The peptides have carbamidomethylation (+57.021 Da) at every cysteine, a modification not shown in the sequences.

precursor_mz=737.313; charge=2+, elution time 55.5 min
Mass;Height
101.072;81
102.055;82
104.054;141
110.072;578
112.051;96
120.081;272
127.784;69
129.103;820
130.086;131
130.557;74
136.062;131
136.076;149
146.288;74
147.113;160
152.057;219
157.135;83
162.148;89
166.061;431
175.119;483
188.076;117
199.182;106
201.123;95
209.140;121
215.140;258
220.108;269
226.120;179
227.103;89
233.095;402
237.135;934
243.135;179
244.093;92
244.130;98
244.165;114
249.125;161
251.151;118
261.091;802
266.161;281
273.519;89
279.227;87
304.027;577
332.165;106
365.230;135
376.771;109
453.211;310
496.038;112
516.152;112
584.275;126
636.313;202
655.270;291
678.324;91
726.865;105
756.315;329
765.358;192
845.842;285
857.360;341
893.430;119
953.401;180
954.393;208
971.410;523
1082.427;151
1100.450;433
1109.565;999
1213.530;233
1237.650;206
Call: MEIENTTSDYDR (confidence 99%)
Modified residues: none | Formula: C59H92N16O26S | Theoretical neutral mass: 1472.6089 Da | Share of listed intensity explained: 31% | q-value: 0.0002 | Protein's organism: Helicobacter cinaedi | Residues the ladder does not order: M1-E2, S8-D9, Y10-D11
Interpreted peaks:
* 175.119 = y_1
* 453.211 = y_3
* 655.270 = y_5
* 756.315 = y_6
* 857.360 = y_7
* 971.410 = y_8
* 1100.450 = y_9
* 1213.530 = y_10
* 261.091 = b_2
* 953.401 = y_8-H2O
* 233.095 = a_2
* 102.055 = imm. E
* 104.054 = imm. M
* 136.076 = imm. Y

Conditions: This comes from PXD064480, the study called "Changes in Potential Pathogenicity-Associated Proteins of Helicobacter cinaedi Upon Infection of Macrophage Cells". Sample from Helicobacter cinaedi CCUG 18818 = ATCC BAA-847. Recorded for this sample: strain: ATCC BAA-847. The sample was digested using trypsin. Instrument = Q Exactive HF.